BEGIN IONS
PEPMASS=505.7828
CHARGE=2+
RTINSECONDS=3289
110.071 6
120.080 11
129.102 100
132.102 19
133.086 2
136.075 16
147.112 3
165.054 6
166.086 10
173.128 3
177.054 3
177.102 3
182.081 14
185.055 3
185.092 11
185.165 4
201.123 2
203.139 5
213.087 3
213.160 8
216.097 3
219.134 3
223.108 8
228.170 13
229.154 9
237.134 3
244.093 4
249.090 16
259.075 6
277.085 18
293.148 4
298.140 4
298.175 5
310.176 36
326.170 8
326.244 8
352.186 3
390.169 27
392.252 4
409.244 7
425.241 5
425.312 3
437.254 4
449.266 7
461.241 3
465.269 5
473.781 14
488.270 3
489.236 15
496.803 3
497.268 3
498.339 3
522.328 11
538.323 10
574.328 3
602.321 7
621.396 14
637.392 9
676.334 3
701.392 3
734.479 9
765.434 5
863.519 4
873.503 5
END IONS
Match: M(+15.99)ELVLVKY
Estimated probability: 99%
Calculated mass: 1009.5518 Da | Precursor mass error: -0.7 ppm | Explained intensity: 48% | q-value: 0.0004 | Taxon: Homo sapiens | Precursor neutral mass: 1009.551 Da | Order not shown by the fragments: none
Annotation:
- 310.18: y2
- 390.17: b3
- 277.09: b2
- 249.09: a2
- 136.08: immonium Y
- 489.24: b4
- 621.40: y5
- 473.78: precursor-CH4SO++
- 182.08: y1
- 522.33: y4
- 538.32: b5-CH4SO
- 734.48: y6
- 637.39: b6-CH4SO
- 326.24: int LVL
- 326.17: b3-CH4SO
- 602.32: b5
- 409.24: y3
- 259.08: b2-H2O
- 425.24: b4-CH4SO
- 863.52: y7
- 293.15: y2-NH3
- 461.24: a4
- 213.09: b2-CH4SO
- 574.33: a5
- 425.31: int LVLV
- 497.27: precursor-NH3++
- 701.39: b6

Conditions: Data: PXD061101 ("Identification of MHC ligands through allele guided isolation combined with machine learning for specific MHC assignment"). This one is from Homo sapiens. The sample: strain: LP-1; material: cell line MHC class I immunopeptides; extract: sequential acetonitrile elution (mix). Peptides analyzed as is, no protease digest. Spectra from Q Exactive, fragmentation method HCD.